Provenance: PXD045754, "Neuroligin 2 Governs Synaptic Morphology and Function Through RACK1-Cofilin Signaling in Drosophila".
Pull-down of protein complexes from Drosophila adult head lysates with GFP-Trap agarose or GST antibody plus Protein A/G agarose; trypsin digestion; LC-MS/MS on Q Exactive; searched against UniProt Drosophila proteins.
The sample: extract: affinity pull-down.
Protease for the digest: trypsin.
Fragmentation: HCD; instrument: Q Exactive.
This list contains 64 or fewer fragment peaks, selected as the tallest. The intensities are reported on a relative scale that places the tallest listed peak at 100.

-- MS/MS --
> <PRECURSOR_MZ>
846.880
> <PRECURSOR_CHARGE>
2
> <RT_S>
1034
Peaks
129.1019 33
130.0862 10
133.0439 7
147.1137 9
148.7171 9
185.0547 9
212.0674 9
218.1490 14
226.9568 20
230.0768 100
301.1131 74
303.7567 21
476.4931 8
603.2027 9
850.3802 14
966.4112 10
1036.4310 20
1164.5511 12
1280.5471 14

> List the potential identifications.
{"DNAIDKADTC[Carbamidomethyl]ENQAK": 0.99}

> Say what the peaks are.
y1-H2O 129.1019, y1-NH3 130.0862, imm. C(cam) 133.0439, y1 147.1137, b2-H2O 212.0674, y2 218.1490, b2 230.0768, b3 301.1131, y7 850.3802, y9 1036.4310, y10 1164.5511

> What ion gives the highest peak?
You are looking at b2 at m/z 230.0768, which corresponds to the first 2 residues (DN), charge 1+.

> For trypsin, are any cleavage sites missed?
Missed cleavage count: 1; located after K6.